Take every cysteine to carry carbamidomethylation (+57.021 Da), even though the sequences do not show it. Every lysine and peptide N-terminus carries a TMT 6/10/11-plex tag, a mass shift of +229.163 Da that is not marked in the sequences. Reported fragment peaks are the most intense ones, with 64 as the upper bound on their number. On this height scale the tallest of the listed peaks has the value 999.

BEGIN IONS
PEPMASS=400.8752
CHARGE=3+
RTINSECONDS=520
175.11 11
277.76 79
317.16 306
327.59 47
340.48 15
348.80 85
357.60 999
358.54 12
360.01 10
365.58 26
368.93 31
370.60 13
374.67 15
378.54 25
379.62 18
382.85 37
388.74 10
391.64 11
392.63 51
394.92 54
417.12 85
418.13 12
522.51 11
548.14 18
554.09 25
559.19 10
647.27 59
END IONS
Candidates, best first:
#1 CASVHGANR (0.99)
Calculated mass: 1199.6032 Da; Precursor error: +0.5 ppm; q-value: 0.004; Protein's organism: Mus musculus; Cleavage: one end was not made by the enzyme; Order not fixed by the main ion series: C1-S3, G6-R9
Peak assignments: {"y4": 417.12, "y5 +H": 554.09, "y5 2+": 277.76, "y6 2+ +V": 327.59, "b4": 647.27, "b5 2+ +H": 392.63, "p-H2O 3+": 394.92, "y4 isotope": 418.13}

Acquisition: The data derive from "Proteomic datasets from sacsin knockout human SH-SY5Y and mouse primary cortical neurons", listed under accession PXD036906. The origin of the sample is Mus musculus. Protein cleavage by trypsin. The data were collected using CID fragmentation. Low-resolution MS/MS; allow 0.5 m/z on fragment masses.